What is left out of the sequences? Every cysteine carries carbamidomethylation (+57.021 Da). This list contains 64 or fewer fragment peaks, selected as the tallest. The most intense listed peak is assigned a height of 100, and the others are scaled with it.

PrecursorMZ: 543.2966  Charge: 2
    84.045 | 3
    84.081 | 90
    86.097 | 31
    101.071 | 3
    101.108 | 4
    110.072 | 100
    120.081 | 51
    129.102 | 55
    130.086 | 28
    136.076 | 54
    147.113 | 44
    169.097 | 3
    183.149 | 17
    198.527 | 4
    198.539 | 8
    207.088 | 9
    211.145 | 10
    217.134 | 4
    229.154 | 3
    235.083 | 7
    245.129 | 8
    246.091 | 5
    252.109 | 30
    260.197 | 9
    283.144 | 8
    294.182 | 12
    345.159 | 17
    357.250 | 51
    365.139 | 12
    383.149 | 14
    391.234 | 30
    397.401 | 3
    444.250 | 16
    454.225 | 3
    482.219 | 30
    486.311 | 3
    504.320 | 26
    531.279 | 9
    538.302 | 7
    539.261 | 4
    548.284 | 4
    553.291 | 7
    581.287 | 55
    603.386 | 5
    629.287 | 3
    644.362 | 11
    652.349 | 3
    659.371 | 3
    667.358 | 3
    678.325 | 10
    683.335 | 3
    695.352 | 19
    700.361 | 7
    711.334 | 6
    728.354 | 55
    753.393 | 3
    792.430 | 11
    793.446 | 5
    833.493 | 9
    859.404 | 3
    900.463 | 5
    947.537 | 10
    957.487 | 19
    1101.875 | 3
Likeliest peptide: KGFTNFPFK
Confidence: very likely, 90%
Competing matches: n/a
Molecular formula: C54H76N12O12 | Precursor mass error: +7.4 ppm | Explained intensity: 36% | Bond coverage: 8 of 8 | Order not shown by the fragments: none
Annotation: 84.081 (immonium K-NH3); 129.102 (y1-H2O); 120.081 (immonium F); 147.113 (y1); 391.234 (y3); 130.086 (y1-NH3); 695.352 (b6); 957.487 (y8); 294.182 (y2); 678.325 (b6-NH3); 538.302 (y4); 900.463 (y7); 101.108 (a1); 548.284 (b5); 753.393 (y6); 667.358 (a6); 652.349 (y5); 169.097 (b2-NH3)
Likely also present: HNMVVFPLK, charge 2, m/z 542.80; its peaks: 252.109 (b2); 260.197 (y2); 357.250 (y3); 383.149 (b3); 482.219 (b4); 504.320 (y4); 581.287 (b5); 603.386 (y5); 728.354 (b6); 833.493 (y7); 947.537 (y8)

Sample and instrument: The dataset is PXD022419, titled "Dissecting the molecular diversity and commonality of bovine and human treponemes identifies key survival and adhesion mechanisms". The sample: organism: Treponema phagedenis; material: cell pellet. Proteolytic enzyme: trypsin. Mass spectrometer used: Q Exactive.